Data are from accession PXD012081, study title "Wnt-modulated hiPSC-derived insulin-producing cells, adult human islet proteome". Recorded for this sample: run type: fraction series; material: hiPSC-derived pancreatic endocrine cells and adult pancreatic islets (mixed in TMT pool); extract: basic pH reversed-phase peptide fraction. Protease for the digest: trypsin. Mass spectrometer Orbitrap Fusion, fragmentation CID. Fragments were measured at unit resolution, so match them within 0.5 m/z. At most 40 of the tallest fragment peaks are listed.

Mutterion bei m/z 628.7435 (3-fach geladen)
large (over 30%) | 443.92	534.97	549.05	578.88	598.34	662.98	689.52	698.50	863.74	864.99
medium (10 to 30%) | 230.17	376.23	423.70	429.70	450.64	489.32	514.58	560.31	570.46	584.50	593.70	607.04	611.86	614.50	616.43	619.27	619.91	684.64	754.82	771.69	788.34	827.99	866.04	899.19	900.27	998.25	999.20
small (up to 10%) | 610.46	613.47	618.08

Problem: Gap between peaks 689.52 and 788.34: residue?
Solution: The peaks are 98.82 apart, matching valine (V) with residue mass 99.07.

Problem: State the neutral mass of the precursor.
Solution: By the relation M = (m/z − 1.00728) × 3, M is 1883.209 Da.

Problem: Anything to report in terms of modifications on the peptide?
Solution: Yes, namely a TMT 6/10/11-plex tag on the N-terminus, a TMT 6/10/11-plex tag on K3 and a TMT 6/10/11-plex tag on K11.

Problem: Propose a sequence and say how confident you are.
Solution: [TMT6plex]-LGK[TMT6plex]EPLVEALK[TMT6plex] (prob. 0.99)

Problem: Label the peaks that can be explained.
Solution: y1 (376.23), y2 (489.32), y3 (560.31), y4 (689.52), y5 (788.34), y10(2+) (771.69), b4(2+) (443.92), b6(2+) (549.05), b7(2+) (598.34), b8(2+) (662.98), b9(2+) (698.50), b10(2+) (754.82)

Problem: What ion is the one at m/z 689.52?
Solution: Peak m/z 689.52 -> y4: the last 4 residues (EALK), charge 1+.

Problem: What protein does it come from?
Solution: Testis-expressed protein 2 (TEX2, Q8IWB9), residues 917 to 927.